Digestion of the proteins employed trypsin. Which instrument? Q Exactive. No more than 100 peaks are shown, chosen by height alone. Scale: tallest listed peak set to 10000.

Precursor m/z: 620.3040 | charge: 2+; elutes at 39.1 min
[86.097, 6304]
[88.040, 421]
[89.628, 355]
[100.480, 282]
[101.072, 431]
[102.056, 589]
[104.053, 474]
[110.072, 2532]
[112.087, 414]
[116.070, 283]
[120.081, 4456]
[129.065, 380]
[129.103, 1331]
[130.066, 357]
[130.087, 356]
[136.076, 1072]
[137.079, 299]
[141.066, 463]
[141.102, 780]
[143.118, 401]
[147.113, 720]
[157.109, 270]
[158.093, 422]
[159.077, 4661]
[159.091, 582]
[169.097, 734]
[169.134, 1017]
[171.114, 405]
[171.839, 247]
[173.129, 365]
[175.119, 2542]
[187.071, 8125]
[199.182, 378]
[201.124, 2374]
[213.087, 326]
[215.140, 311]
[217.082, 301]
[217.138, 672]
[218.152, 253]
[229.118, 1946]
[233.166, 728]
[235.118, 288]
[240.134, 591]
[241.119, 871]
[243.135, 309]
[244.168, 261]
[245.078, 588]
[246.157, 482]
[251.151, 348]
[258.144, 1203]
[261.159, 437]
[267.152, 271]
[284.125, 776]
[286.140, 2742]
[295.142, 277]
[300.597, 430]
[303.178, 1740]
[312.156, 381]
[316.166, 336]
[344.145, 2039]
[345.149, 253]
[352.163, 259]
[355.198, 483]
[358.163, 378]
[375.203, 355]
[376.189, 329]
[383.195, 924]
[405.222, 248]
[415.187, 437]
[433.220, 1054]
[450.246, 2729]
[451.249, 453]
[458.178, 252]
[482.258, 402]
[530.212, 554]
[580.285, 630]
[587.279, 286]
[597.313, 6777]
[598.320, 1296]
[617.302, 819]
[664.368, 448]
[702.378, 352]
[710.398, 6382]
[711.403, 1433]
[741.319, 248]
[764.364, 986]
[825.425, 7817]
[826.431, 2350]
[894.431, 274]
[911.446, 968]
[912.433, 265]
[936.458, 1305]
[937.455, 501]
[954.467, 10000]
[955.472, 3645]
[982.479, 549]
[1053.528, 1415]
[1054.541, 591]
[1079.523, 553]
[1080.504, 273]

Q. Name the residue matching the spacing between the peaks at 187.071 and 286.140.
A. A difference of 99.069 is observed; it matches valine (V), residue mass 99.068.

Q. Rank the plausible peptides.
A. DAVQ[Deamidated]DIFFGAR
ID confidence: confident, 99%

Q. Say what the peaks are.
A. 86.097: L/I immonium | 88.040: a1 | 101.072: int(GA-CO) | 112.087: R-NH3 immonium | 120.081: F immonium | 129.065: int(GA) | 143.118: int(AV-CO) | 157.109: y1-H2O | 158.093: y1-NH3 | 159.077: a2 | 171.114: int(AV) | 175.119: y1 | 187.071: b2 | 201.124: int(VQ[Deamidated]-CO) | 217.082: int(Q[Deamidated]D-CO) | 229.118: int(VQ[Deamidated]) | 233.166: int(IF-CO) | 245.078: int(Q[Deamidated]D) | 246.157: y2 | 258.144: a3 | 261.159: int(IF) | 286.140: b3 | 295.142: int(FF) | 303.178: y3 | 344.145: int(VQ[Deamidated]D) | 345.149: int(VQ[Deamidated]D) iso1 | 352.163: int(FFG) | 358.163: int(Q[Deamidated]DI) | 376.189: int(DIF) | 415.187: b4 | 433.220: y4-NH3 | 450.246: y4 | 451.249: y4 iso1 | 530.212: b5 | 580.285: y5-NH3 | 597.313: y5 | 598.320: y5 iso1 | 710.398: y6 | 711.403: y6 iso1 | 825.425: y7 | 826.431: y7 iso1 | 936.458: y8-H2O | 937.455: y8-H2O iso1 | 954.467: y8 | 955.472: y8 iso1 | 1053.528: y9

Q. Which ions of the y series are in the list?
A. y1, y2, y3, y4, y5, y6, y7, y8 and y9.

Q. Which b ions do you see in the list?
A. b2, b3, b4 and b5.

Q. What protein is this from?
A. Aldehyde dehydrogenase domain-containing protein (M514_00083, A0A085NU01), residues 113 to 123; it is shared, with other genes numbering 1.